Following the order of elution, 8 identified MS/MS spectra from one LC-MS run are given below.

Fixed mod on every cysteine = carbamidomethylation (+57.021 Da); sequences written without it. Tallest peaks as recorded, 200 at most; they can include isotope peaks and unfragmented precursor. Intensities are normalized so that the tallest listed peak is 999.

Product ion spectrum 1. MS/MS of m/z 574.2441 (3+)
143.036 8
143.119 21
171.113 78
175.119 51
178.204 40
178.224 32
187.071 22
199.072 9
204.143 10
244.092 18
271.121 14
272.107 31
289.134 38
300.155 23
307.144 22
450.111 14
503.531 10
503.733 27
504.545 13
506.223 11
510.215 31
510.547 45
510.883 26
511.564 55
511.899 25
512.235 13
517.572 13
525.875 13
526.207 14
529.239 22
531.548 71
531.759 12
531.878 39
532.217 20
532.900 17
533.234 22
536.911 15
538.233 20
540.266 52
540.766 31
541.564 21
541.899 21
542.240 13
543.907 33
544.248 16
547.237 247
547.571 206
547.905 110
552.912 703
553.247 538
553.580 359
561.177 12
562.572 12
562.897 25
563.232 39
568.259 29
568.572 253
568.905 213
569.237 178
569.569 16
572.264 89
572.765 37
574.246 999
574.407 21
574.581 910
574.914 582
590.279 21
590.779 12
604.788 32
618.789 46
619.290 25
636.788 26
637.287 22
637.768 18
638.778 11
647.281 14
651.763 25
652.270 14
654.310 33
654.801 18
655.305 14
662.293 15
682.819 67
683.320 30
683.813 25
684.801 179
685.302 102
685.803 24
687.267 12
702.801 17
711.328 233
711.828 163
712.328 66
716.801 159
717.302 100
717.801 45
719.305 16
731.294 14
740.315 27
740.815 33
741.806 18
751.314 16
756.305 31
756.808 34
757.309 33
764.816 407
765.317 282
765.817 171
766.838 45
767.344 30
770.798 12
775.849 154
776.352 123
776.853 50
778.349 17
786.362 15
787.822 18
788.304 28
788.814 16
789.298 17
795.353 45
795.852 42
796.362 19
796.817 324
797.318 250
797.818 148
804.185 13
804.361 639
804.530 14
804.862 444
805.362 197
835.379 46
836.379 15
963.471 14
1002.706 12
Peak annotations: 175.119 [y1+ +R] | 662.293 [y5+] | 503.733 [y8++ +GMR] | 572.264 [y9++ +H] | 636.788 [y10++ +E] | 716.801 [y11++ +C] | 796.817 [y12++ +C] | 531.548 [y12+++] | 289.134 [b2+ +KC] | 651.763 [b10++] | 540.266 [y9-CH4SO++] | 604.788 [y10-CH4SO++] | 684.801 [y11-CH4SO++] | 764.816 [y12-CH4SO++] | 788.304 [y12-NH3++] | 271.121 [b2-H2O+] | 272.107 [b2-NH3+] | 561.177 [b4-NH3+] | 552.912 [p-CH4SO+++] | 568.572 [p-NH3+++] | 574.246 [p+++] | 450.111 [int. CCE] | 531.878 [y12+++ iso1] | 532.217 [y12+++ iso2] | 540.766 [y9-CH4SO++ iso1] | 553.247 [p-CH4SO+++ iso1] | 553.580 [p-CH4SO+++ iso2] | 568.905 [p-NH3+++ iso1] | 569.237 [p-NH3+++ iso2] | 569.569 [p-NH3+++ iso3] | 572.765 [y9++ iso1] | 574.581 [p+++ iso1] | 574.914 [p+++ iso2] | 637.287 [y10++ iso1] | 652.270 [b10++ iso1] | 685.302 [y11-CH4SO++ iso1] | 685.803 [y11-CH4SO++ iso2] | 717.302 [y11++ iso1] | 717.801 [y11++ iso2] | 765.317 [y12-CH4SO++ iso1] | 765.817 [y12-CH4SO++ iso2] | 797.318 [y12++ iso1] | 797.818 [y12++ iso2]
Candidate: KCCEHGMRENPM[+15.9949]R
Reliability: 98%

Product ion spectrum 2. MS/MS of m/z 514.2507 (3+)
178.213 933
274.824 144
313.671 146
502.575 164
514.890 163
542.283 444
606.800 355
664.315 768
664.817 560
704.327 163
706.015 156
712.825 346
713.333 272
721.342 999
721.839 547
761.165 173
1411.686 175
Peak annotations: 542.283 [y9++] | 606.800 [y10++ +E] | 664.315 [y11++ +D] | 721.342 [y12++ +N] | 712.825 [y12-NH3++] | 664.817 [y11++ iso1] | 713.333 [y12-NH3++ iso1] | 721.839 [y12++ iso1]
Candidate: VNDESTEGRKSYR
Reliability: 90%

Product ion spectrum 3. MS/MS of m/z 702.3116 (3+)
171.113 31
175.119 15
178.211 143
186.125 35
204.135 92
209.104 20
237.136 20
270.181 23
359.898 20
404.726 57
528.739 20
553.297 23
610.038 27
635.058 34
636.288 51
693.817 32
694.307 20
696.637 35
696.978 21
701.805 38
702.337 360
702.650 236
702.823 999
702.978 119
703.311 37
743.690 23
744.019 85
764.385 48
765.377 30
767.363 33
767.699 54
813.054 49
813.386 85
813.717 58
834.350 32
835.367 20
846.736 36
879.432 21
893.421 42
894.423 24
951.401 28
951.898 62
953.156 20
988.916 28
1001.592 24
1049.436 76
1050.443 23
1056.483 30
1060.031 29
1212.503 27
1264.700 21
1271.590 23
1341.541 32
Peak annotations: 204.135 [y2+ +GK] | 636.288 [y6+] | 764.385 [y7+ +K] | 893.421 [y8+ +E] | 1056.483 [y9+ +Y] | 528.739 [y9++] | 1271.590 [y12+ +SGA] | 988.916 [y18++] | 186.125 [b2+ +KG] | 834.350 [b7+] | 1049.436 [b10+ +SGA] | 1212.503 [b11+ +Y] | 1341.541 [b12+ +E] | 951.401 [b17++] | 951.898 [y17-NH3++] | 696.637 [p-NH3+++] | 894.423 [y8+ iso1] | 1050.443 [b10+ iso1]
Candidate: KGVCEEMSGAYEKTDTDGK
Reliability: 90%

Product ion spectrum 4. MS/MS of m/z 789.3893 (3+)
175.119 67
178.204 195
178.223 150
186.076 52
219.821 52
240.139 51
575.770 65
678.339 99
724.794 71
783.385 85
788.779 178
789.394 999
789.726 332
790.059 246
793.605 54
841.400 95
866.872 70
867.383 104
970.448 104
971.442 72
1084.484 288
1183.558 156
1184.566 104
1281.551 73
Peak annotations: 678.339 [y6+] | 841.400 [y7+ +Y] | 970.448 [y8+ +E] | 1084.484 [y9+ +N] | 1183.558 [y10+ +V] | 240.139 [b2-NH3+] | 783.385 [p-H2O+++] | 789.394 [p+++] | 789.726 [p+++ iso1] | 790.059 [p+++ iso2] | 1184.566 [y10+ iso1]
Candidate: QKQVKDNENVVNEYSSDLEK
Reliability: 90%

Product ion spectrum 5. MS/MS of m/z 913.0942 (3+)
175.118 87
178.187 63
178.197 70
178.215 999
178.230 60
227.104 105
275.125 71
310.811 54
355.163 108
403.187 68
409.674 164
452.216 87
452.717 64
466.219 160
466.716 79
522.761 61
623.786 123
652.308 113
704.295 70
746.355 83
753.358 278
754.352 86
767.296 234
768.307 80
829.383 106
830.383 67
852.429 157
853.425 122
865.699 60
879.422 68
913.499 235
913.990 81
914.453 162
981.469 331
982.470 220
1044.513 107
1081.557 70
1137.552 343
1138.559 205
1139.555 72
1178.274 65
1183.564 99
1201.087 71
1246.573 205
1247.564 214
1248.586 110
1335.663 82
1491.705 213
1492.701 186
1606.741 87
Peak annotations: 175.118 [y1+ +R] | 652.308 [y5+] | 753.358 [y6+ +T] | 852.429 [y7+ +V] | 981.469 [y8+ +E] | 1137.552 [y10+ +GV] | 1491.705 [y13+ +PEQ] | 746.355 [y13++] | 1606.741 [y14+ +D] | 275.125 [b2+ +HH] | 403.187 [b3+ +Q] | 704.295 [b6+ +GPM[+15.9949]] | 409.674 [b7++ +N] | 466.219 [b8++ +L] | 1044.513 [b9+ +L] | 522.761 [b9++] | 1246.573 [b11+ +SD] | 623.786 [b11++] | 829.383 [b15++] | 1248.586 [y11-NH3+] | 227.104 [int. PE] | 355.163 [int. PEQ] | 466.716 [b8++ iso1] | 853.425 [y7+ iso1] | 982.470 [y8+ iso1] | 1138.559 [y10+ iso1] | 1139.555 [y10+ iso2] | 1492.701 [y13+ iso1]
Candidate: HHQGPM[+15.9949]NLLSDPEQGVEVTGQYER
Reliability: 99%

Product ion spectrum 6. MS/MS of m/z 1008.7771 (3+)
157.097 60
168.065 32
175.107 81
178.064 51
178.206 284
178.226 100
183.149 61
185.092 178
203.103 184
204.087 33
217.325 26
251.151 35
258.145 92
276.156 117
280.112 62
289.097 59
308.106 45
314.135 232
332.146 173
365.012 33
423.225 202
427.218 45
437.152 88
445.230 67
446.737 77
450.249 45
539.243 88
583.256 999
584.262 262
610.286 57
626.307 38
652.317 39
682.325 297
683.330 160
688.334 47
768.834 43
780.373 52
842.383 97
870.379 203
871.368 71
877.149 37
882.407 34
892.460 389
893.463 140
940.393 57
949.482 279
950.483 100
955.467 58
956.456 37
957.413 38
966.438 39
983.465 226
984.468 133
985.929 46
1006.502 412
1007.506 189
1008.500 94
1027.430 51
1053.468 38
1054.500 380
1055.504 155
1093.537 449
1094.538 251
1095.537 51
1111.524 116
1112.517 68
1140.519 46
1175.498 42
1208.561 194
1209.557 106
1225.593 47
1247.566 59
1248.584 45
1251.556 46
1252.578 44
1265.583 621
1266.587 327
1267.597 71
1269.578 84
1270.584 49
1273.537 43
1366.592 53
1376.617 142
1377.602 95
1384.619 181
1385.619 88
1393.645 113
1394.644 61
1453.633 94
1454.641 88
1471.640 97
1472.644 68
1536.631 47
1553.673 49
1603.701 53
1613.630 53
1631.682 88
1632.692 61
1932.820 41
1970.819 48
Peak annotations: 276.156 [y2+ +EK] | 423.225 [y3+ +F] | 583.256 [y4+ +C] | 682.325 [y5+ +V] | 892.460 [y7+ +PL] | 446.737 [y7++] | 949.482 [y8+ +G] | 1006.502 [y9+ +G] | 1093.537 [y10+ +S] | 1208.561 [y11+ +D] | 1265.583 [y12+ +G] | 1393.645 [y13+ +Q] | 1553.673 [y14+ +C] | 957.413 [y18++] | 1970.819 [y19+ +G] | 203.103 [b2+ +TT] | 332.146 [b3+ +E] | 445.230 [b4+ +L] | 870.379 [b8+] | 983.465 [b9+ +L] | 1054.500 [b10+ +A] | 1111.524 [b11+ +G] | 1384.619 [b14+ +GTD] | 1471.640 [b15+ +S] | 1631.682 [b16+ +C] | 258.145 [y2-H2O+] | 1247.566 [y12-H2O+] | 1376.617 [y13-NH3+] | 768.834 [y14-NH3++] | 185.092 [b2-H2O+] | 314.135 [b3-H2O+] | 427.218 [b4-H2O+] | 1453.633 [b15-H2O+] | 871.368 [b17-H2O++] | 175.107 [a2+] | 842.383 [a8+] | 955.467 [a9+] | 251.151 [int. HL] | 280.112 [int. CF-CO] | 289.097 [int. CQ] | 308.106 [int. CF] | 437.152 [int. CFE] | 584.262 [y4+ iso1] | 683.330 [y5+ iso1] | 893.463 [y7+ iso1] | 950.483 [y8+ iso1] | 984.468 [b9+ iso1] | 1007.506 [y9+ iso1] | 1008.500 [y9+ iso2] | 1055.504 [b10+ iso1] | 1094.538 [y10+ iso1] | 1095.537 [y10+ iso2] | 1209.557 [y11+ iso1] | 1266.587 [y12+ iso1] | 1267.597 [y12+ iso2] | 1385.619 [b14+ iso1] | 1394.644 [y13+ iso1] | 1454.641 [b15-H2O+ iso1] | 1472.644 [b15+ iso1] | 1632.692 [b16+ iso1]
Candidate: TTELCAGHLAGGTDSCQGDSGGPLVCFEK
Reliability: 99%

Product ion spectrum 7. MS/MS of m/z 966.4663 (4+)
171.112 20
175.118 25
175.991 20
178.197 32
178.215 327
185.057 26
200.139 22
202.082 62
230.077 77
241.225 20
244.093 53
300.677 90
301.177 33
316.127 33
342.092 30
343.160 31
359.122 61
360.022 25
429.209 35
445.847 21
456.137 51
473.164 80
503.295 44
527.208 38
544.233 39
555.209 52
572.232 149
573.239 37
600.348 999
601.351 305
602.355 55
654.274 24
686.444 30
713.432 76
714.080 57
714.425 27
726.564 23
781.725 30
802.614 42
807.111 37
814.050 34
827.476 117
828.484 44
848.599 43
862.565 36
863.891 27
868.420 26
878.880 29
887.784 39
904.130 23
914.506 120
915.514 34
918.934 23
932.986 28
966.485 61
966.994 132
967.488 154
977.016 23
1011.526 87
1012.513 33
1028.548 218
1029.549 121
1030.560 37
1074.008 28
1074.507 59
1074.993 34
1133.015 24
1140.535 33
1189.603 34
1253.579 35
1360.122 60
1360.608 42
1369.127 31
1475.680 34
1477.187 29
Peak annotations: 175.118 [y1+ +R] | 503.295 [y4+ +TNL] | 600.348 [y5+ +P] | 300.677 [y5++] | 713.432 [y6+ +I] | 827.476 [y7+ +N] | 914.506 [y8+ +S] | 1028.548 [y9+ +N] | 230.077 [b2+ +DN] | 359.122 [b3+ +E] | 473.164 [b4+ +N] | 572.232 [b5+ +V] | 1253.579 [b21++] | 1011.526 [y9-NH3+] | 342.092 [b3-NH3+] | 456.137 [b4-NH3+] | 555.209 [b5-NH3+] | 654.274 [b6-NH3+] | 202.082 [a2+] | 244.093 [int. NE] | 316.127 [int. NSN] | 343.160 [int. ENV] | 429.209 [int. NSNI] | 301.177 [y5++ iso1] | 573.239 [b5+ iso1] | 601.351 [y5+ iso1] | 602.355 [y5+ iso2] | 828.484 [y7+ iso1] | 915.514 [y8+ iso1] | 1029.549 [y9+ iso1] | 1030.560 [y9+ iso2]
Candidate: DNENVVNEYSSDLEKHQLYIDETVNSNIPTNLR
Reliability: 90%

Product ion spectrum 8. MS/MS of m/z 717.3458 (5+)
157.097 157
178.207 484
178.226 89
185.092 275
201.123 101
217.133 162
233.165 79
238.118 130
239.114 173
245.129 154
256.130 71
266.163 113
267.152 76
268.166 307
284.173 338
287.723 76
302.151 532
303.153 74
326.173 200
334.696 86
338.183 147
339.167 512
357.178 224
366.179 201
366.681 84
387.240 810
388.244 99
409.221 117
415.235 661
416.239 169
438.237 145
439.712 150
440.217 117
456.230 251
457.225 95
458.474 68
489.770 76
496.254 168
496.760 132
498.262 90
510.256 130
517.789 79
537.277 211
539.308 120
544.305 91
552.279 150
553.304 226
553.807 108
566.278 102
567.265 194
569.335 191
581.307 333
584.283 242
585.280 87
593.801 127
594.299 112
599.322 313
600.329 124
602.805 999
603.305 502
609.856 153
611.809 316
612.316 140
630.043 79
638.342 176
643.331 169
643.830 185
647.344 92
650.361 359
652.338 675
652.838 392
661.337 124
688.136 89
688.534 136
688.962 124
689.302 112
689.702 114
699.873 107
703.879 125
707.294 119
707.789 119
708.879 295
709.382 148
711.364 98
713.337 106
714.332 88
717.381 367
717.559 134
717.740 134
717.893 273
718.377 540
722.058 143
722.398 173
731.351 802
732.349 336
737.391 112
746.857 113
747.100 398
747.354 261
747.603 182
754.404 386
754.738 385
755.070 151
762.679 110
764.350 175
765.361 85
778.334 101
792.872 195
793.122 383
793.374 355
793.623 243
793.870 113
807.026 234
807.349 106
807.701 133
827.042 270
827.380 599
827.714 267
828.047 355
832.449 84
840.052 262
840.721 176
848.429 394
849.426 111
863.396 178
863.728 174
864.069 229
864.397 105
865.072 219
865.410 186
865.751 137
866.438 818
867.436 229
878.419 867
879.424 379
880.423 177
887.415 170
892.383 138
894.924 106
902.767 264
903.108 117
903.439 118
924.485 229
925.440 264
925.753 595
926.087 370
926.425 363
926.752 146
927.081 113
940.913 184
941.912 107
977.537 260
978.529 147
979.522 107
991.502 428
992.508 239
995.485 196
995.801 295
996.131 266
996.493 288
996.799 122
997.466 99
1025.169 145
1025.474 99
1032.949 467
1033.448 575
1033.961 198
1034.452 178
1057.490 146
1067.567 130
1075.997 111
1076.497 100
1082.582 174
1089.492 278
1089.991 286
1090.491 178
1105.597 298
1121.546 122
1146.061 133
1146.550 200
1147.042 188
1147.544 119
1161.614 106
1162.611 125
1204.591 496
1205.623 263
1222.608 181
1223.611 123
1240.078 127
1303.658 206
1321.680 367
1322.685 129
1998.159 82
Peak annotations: 284.173 [y2+ +HK] | 584.283 [y5+ +QGD] | 731.351 [y6+ +F] | 366.179 [y6++] | 878.419 [y7+ +F] | 439.712 [y7++] | 991.502 [y8+ +L] | 496.254 [y8++] | 1161.614 [y10+ +GI] | 581.307 [y10++] | 863.396 [y22+++] | 245.129 [b2+ +FP] | 302.151 [b3+ +G] | 415.235 [b4+ +I] | 599.322 [b6+ +PS] | 924.485 [b9+ +PLD] | 1240.078 [b23++] | 827.042 [b23+++] | 266.163 [y2-H2O+] | 713.337 [y6-H2O+] | 357.178 [y6-H2O++] | 217.133 [a2+] | 387.240 [a4+] | 268.166 [int. PGI] | 326.173 [int. PLD] | 510.256 [int. PSPLD] | 303.153 [b3+ iso1] | 366.681 [y6++ iso1] | 388.244 [a4+ iso1] | 416.239 [b4+ iso1] | 440.217 [y7++ iso1] | 496.760 [y8++ iso1] | 585.280 [y5+ iso1] | 600.329 [b6+ iso1] | 732.349 [y6+ iso1] | 827.380 [b23+++ iso1] | 827.714 [b23+++ iso2] | 828.047 [b23+++ iso3] | 863.728 [y22+++ iso1] | 864.069 [y22+++ iso2] | 864.397 [y22+++ iso3] | 879.424 [y7+ iso1] | 880.423 [y7+ iso2] | 992.508 [y8+ iso1] | 1162.611 [y10+ iso1]
Candidate: FPGIPSPLDAAVECHRGECQAEGILFFQGDHK
Reliability: 90%

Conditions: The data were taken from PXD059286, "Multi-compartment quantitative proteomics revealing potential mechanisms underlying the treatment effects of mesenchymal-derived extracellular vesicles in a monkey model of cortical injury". Sample from Macaca mulatta. enzyme=trypsin. For these measurements the instrument was Orbitrap Fusion Lumos and fragmentation was done by HCD.